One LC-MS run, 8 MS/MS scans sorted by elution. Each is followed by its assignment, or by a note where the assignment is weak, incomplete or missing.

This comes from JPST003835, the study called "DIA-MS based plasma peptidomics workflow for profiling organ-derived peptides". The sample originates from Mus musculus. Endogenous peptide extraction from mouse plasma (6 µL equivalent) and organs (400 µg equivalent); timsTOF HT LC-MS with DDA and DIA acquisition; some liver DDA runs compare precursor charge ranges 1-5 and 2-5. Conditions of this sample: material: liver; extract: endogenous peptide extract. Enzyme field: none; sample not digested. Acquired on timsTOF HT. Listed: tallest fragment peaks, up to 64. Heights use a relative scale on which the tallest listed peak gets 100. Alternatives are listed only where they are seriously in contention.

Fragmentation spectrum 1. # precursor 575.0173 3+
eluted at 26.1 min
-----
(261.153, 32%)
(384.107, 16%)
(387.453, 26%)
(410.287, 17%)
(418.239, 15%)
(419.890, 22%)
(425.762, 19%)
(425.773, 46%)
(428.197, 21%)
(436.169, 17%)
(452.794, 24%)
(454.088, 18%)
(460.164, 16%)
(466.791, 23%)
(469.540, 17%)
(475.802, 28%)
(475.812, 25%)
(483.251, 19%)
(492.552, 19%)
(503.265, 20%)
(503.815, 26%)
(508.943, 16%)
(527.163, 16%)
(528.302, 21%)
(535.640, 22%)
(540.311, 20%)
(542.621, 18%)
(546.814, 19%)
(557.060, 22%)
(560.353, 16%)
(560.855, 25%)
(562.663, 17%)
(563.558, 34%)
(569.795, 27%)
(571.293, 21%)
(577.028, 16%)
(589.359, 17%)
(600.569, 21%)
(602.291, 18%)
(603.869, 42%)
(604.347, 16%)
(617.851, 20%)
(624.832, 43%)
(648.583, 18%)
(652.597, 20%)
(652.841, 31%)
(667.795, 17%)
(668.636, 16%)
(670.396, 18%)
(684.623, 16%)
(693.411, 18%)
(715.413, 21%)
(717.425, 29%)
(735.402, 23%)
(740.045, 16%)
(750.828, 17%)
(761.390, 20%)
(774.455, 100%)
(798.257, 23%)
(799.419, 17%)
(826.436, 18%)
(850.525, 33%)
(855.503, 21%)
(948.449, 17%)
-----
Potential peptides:
1. KGIRPAINVGLSVSRVG [very likely, 90%]
Annotated peaks: {"y4+": 418.24, "b8++": 425.76, "b9-NH3++": 466.79, "b10++": 503.82, "b11++": 560.35, "b12++": 603.87, "y6+": 604.35, "y7+": 717.43, "y8+": 774.46, "b8+": 850.53, "y9-H2O+": 855.50}

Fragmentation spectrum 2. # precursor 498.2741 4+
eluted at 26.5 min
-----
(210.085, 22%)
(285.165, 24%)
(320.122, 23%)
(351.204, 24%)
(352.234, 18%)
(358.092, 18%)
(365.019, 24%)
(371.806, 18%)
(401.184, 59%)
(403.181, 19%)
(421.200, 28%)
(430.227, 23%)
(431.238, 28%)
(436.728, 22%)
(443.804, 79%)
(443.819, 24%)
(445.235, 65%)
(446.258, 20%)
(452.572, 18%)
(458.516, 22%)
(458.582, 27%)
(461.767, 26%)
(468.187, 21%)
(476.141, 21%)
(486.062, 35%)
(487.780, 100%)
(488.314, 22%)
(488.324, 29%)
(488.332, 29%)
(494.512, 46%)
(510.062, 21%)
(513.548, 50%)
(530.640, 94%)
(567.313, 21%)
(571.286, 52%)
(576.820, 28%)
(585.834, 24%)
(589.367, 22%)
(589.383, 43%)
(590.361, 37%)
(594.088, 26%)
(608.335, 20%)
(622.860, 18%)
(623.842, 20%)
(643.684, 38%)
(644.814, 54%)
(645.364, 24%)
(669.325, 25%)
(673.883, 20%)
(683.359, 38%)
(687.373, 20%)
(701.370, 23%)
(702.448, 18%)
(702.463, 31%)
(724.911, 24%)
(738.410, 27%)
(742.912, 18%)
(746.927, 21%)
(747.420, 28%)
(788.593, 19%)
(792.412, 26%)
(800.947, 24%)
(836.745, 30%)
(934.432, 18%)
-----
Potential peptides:
1. REDPKTREEFLTLIRS [very likely, 90%]
Annotated peaks: {"b3+": 401.18, "y4+": 488.32, "y13+++": 530.64, "b9++": 571.29, "y5+": 589.37, "y10-NH3++": 623.84, "b10++": 644.81, "y11-H2O++": 673.88, "b11++": 701.37, "y6+": 702.45, "y12-NH3++": 738.41, "y12++": 746.93}

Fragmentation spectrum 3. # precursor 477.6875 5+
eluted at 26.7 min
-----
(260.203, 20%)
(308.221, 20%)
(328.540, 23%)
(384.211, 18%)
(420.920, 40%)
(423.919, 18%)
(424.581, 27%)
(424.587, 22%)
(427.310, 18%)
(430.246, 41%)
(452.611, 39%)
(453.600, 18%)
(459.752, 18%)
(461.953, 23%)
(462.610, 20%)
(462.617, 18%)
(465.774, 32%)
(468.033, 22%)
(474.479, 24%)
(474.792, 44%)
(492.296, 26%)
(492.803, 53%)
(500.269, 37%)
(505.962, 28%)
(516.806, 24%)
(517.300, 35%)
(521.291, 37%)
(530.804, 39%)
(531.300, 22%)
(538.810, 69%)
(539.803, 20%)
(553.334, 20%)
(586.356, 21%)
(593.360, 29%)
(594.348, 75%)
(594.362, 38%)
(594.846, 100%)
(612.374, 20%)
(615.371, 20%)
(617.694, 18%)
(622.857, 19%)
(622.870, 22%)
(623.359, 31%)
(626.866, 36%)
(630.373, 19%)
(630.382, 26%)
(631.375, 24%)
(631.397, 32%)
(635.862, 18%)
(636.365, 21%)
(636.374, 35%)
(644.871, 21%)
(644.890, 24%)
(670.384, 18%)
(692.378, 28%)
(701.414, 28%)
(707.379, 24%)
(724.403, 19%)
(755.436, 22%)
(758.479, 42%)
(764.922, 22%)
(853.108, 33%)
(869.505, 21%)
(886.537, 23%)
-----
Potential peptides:
1. ARRLQFWTKTLPQKIQELK [very likely, 90%]
Annotated peaks: {"y8+++": 328.54, "b10+++": 430.25, "y8++": 492.30, "y4-NH3+": 500.27, "y4+": 517.30, "b8-H2O++": 521.29, "b9++": 594.35, "b9++ isotope": 594.85, "y5-H2O+": 612.37, "y5+": 630.38, "b10-H2O++": 635.86, "b10-NH3++": 636.37, "b10++": 644.87, "b11++": 701.41, "int PQKIQE": 724.40, "b6-NH3+": 755.44, "y6+": 758.48, "y7-NH3+": 869.51, "y7+": 886.54}

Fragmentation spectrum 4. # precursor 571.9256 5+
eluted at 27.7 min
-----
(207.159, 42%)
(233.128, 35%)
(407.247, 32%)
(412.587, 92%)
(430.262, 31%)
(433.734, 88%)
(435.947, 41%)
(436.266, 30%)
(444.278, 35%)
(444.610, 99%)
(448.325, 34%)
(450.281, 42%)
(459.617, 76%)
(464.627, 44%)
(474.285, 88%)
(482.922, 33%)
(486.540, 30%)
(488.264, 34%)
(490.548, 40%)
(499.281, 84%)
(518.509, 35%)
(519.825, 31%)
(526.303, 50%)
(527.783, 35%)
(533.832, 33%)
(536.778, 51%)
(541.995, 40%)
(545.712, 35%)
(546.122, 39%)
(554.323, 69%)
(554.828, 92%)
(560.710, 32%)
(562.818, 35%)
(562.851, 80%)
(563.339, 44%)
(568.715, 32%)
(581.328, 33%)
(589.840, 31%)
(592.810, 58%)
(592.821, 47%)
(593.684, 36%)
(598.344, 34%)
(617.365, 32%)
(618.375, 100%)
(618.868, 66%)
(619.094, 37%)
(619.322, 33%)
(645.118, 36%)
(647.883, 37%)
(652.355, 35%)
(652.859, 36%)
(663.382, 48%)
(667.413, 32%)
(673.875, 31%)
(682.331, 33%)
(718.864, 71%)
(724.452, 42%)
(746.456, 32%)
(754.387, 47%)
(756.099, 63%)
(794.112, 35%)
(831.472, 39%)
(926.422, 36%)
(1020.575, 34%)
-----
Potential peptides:
1. TRVRTHDLKKIAPYVAHNFNKLFS [very likely, 90%]
Annotated peaks: {"b10+++": 412.59, "b7++": 433.73, "b11+++": 450.28, "b9++": 554.32, "b9++ isotope": 554.83, "b15+++": 593.68, "b16+++": 617.37, "b10++": 618.38, "int PYVAHN": 682.33, "y12++": 718.86, "y13++": 754.39, "b14-H2O++": 831.47}

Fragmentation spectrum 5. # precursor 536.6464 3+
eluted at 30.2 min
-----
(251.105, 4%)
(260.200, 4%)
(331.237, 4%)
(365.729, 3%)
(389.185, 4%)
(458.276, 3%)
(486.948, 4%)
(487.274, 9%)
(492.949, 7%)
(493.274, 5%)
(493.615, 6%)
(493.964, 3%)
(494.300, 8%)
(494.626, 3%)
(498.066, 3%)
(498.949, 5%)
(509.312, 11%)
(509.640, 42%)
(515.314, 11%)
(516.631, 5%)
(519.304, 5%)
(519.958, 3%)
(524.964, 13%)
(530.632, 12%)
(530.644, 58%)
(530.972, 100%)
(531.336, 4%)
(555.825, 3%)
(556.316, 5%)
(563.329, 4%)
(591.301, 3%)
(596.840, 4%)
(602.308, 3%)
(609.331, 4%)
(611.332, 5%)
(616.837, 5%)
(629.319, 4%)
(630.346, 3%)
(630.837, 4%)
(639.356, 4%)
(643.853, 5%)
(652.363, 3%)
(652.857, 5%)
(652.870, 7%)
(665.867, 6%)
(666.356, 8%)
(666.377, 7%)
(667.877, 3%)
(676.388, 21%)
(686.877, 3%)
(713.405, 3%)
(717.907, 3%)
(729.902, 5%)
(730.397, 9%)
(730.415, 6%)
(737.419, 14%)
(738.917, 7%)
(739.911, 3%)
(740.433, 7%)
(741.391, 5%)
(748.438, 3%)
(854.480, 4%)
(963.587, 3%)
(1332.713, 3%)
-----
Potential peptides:
1. QKLQM(ox)ILKDYAKL [near certain, 99%]
Annotated peaks: {"y2+": 260.20, "y3+": 331.24, "int LQM(ox)": 389.19, "y12+++": 493.96, "y4+": 494.30, "precursor-CH4SO+++": 515.31, "precursor-H2O+++": 530.64, "precursor-NH3+++": 530.97, "y9++": 555.83, "y5+": 609.33, "y10-NH3++": 611.33, "b10-H2O++": 630.35, "b10-NH3++": 630.84, "b10++": 639.36, "b11-H2O++": 665.87, "b11-NH3++": 666.36, "y11-NH3++": 667.88, "y11++": 676.39, "b12-H2O++": 729.90, "b12-NH3++": 730.40, "y6+": 737.42, "b12++": 738.92, "y12++": 740.43, "b6-NH3+": 741.39, "b7-NH3+": 854.48, "y8+": 963.59}

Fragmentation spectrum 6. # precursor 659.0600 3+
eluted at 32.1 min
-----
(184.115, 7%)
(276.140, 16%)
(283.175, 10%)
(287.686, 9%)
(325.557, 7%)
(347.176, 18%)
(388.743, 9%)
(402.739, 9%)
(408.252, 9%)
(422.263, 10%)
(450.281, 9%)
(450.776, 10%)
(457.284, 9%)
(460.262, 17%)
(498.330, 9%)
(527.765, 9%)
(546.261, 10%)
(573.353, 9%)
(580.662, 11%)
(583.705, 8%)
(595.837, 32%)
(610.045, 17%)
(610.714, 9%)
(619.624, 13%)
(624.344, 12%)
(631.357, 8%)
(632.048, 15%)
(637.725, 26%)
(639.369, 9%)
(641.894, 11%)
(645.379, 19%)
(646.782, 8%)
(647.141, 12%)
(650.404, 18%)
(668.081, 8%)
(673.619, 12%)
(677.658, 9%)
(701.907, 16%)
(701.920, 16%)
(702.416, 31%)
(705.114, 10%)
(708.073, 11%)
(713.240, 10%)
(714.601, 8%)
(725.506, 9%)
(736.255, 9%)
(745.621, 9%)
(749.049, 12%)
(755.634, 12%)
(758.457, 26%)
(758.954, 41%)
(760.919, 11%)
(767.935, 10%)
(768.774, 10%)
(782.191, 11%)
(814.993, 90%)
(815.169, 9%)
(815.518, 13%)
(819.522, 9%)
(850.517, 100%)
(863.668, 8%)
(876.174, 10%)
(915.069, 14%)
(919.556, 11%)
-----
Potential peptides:
1. M(ox)KALILVGGYGTRLRPLT [very likely, 90%]
Annotated peaks: {"b2+": 276.14, "b3-CH4SO+": 283.18, "b3+": 347.18, "b9++": 450.28, "y8++": 457.28, "b4+": 460.26, "b5+": 573.35, "y11++": 595.84, "y17+++": 610.05, "precursor-CH4SO+++": 637.73, "y12++": 645.38, "y13++": 701.91, "y14++": 758.46, "y14++ isotope": 758.95, "y15++": 814.99, "y16++": 850.52, "b17-H2O++": 919.56}

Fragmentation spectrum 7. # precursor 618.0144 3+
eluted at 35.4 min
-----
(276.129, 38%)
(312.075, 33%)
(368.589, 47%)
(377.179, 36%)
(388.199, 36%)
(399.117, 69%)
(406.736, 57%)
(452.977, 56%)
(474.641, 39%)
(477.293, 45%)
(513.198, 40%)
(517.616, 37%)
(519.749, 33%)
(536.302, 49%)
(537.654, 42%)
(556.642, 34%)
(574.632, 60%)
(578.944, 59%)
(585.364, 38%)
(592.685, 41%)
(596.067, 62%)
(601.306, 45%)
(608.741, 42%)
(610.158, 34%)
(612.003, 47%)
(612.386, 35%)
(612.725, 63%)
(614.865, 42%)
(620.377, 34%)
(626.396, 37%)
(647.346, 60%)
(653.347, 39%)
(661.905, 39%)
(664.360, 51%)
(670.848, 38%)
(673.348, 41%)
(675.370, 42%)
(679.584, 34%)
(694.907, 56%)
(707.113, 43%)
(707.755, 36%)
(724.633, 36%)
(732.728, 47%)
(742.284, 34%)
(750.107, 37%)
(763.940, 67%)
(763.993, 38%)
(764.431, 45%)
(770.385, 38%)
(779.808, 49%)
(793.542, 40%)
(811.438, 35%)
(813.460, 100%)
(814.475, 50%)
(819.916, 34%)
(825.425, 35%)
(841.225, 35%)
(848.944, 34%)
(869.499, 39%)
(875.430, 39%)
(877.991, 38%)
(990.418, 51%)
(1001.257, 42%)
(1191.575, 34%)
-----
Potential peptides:
1. PEVFQTVSDGLKKLYK [very likely, 90%]
Annotated peaks: {"b5+": 601.31, "precursor-H2O+++": 612.00, "y13++": 763.94, "y14++": 813.46, "y15++": 877.99}

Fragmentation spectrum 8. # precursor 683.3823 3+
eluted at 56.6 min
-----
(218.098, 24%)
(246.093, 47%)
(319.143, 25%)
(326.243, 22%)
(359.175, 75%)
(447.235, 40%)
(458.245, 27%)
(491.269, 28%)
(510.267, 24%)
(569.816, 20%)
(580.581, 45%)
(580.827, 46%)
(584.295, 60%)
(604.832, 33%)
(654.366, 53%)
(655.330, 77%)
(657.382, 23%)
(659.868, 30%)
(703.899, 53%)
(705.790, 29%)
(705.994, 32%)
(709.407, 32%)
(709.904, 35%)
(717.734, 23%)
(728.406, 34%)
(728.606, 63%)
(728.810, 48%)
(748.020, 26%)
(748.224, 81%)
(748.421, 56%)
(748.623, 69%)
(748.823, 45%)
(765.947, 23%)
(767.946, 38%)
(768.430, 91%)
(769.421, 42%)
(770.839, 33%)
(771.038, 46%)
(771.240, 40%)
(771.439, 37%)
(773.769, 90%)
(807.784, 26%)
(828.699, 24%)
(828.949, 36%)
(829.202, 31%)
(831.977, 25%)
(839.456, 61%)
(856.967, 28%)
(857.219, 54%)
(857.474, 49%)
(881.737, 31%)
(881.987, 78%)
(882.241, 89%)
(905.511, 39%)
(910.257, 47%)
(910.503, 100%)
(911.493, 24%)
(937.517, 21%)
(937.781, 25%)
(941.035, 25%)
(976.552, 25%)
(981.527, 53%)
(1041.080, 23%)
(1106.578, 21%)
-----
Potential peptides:
1. DNGIVLLGERAAKCRAYAK [toss-up, 45%]
2. something else [toss-up, 55%]
Annotated peaks: {"y8-NH3++": 447.24, "y9++": 491.27, "b11++": 569.82, "y7+": 839.46, "y8+": 910.50, "b9+": 911.49, "y9+": 981.53}